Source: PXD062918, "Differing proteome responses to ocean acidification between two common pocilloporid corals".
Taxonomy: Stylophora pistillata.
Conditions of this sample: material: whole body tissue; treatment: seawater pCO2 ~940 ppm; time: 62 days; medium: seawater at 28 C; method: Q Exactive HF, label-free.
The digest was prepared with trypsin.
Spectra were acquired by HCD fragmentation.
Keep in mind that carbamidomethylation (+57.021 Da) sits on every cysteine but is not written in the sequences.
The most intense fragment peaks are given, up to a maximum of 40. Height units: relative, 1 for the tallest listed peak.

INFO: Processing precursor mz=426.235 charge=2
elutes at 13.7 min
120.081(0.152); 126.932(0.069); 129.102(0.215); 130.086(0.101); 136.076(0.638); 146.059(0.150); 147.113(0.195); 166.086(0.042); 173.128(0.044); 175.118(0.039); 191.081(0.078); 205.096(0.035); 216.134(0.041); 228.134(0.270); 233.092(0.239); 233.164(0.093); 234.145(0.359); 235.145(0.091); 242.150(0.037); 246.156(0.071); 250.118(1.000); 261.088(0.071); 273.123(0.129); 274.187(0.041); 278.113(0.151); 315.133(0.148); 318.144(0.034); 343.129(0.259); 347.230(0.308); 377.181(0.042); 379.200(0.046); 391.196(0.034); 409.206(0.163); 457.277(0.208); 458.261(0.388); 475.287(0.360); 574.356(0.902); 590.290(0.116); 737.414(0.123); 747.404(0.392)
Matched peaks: a2 = 250.118 | y5 = 574.356 | imm Y = 136.076 | y4-NH3 = 458.261 | y4 = 475.287 | y2 = 234.145 | y3 = 347.230 | int(VQ) = 228.134 | y1-H2O = 129.102 | y4-H2O = 457.277 | y1 = 147.113 | b2 = 278.113 | y6 = 737.414 | y1-NH3 = 130.086 | b2-NH3 = 261.088 | b3 = 377.181 | y2-H2O = 216.134 | int(QL) = 242.150 | int(YVQ) = 391.196
Best match: NYVQLSK
Confidence: 99%
Competing matches: nothing close
Mods: none
Elemental formula: C38H62N10O12
Calculated mass: 850.4549 Da
Intensity explained: 69%
Cleavages seen: 6 of 6
Protein match: Choloylglycine hydrolase (cbh, A0A2B4RLB4)
Residues: 265-271
Protein's organism: Stylophora pistillata
Precursor neutral mass: 850.455 Da
Residues whose order the peaks leave open: none